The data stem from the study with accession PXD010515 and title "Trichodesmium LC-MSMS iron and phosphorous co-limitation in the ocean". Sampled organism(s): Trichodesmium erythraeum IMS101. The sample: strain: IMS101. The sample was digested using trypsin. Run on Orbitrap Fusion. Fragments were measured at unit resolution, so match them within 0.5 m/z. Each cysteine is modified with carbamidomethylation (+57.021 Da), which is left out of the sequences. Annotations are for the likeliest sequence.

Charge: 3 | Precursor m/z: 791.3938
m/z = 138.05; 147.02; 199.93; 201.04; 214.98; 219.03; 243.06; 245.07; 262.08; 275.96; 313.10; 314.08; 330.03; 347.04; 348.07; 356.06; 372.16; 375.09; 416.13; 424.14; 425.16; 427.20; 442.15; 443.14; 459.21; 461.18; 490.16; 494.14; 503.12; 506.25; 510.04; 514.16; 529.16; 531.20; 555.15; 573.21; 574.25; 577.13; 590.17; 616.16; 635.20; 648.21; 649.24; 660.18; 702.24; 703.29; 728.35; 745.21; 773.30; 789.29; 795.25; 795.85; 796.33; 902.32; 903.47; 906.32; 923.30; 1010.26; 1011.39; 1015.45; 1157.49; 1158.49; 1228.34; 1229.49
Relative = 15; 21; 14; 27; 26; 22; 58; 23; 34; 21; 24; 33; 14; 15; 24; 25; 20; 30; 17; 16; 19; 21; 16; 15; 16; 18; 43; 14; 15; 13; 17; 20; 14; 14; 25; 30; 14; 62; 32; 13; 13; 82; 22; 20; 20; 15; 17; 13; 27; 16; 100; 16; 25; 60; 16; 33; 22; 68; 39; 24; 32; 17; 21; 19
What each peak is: 147.02 y1 +K | 262.08 y2 +D | 375.09 y3 +L | 490.16 y4 +D | 577.13 y5 +S | 648.21 y6 +A | 795.25 y7 +F | 923.30 y8 +Q | 1010.26 y9 +S | 1157.49 y10 +F | 1228.34 y11 +A | 243.06 b2 +LE | 356.06 b3 +L | 427.20 b4 +A | 555.15 b5 +Q | 702.24 b6 +F | 773.30 b7 +A | 902.32 b8 +E | 1015.45 b9 +L | 573.21 b10++ +E | 789.29 b14++ | 906.32 y8-NH3 | 214.98 a2 | 649.24 y6 M+1 | 903.47 b8 M+1 | 1011.39 y9 M+1 | 1158.49 y10 M+1 | 1229.49 y11 M+1
Potential peptides:
1. LELAQFAELEAFSQFASDLDK, 99%
Modifications: none
Theoretical neutral mass: 2371.1584 Da
Mass error: +0.5 ppm
Matched intensity: 60%
Cleavages seen: 19 of 20
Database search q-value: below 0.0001
Precursor neutral mass: 2371.160 Da
Residues the ladder does not order: L1-E2